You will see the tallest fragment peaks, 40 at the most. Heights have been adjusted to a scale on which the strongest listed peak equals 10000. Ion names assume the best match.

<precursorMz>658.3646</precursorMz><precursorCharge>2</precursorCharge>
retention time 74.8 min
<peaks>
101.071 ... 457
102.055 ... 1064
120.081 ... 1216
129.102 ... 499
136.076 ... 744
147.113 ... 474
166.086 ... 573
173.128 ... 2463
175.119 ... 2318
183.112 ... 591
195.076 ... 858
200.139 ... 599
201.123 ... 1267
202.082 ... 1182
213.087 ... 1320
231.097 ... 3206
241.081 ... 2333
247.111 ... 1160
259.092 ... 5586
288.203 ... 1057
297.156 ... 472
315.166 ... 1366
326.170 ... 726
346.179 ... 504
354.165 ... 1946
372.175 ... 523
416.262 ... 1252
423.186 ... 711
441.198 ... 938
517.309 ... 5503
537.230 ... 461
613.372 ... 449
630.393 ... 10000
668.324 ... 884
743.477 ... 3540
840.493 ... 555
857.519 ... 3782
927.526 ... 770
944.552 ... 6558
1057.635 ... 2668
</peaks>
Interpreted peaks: 175.12 y1 | 288.20 y2 | 416.26 y3 | 517.31 y4 | 630.39 y5 | 743.48 y6 | 857.52 y7 | 944.55 y8 | 1057.64 y9 | 259.09 b2 | 372.18 b3 | 613.37 y5-NH3 | 840.49 y7-NH3 | 927.53 y8-NH3 | 241.08 b2-H2O | 354.17 b3-H2O | 441.20 b4-H2O | 668.32 b6-H2O | 102.06 a1 | 231.10 a2 | 173.13 internal LS-CO | 183.11 internal LS-H2O | 201.12 internal LS | 202.08 internal SN | 297.16 internal LSN-H2O | 315.17 internal LSN | 101.07 Q immonium
Putative peptide: EELSNILTQLR
Confidence: high
Modifications: none
Molecular formula: C56H98N16O20
Precursor mass error: +0.2 ppm
Explained intensity: 86%
Cleavages seen: 9 of 10
Taxon: Drosophila melanogaster
Precursor neutral mass: 1314.715 Da
Order taken from the database: none

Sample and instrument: organism=Drosophila melanogaster. enzyme=trypsin. Instrument: Q Exactive (fragmentation by HCD).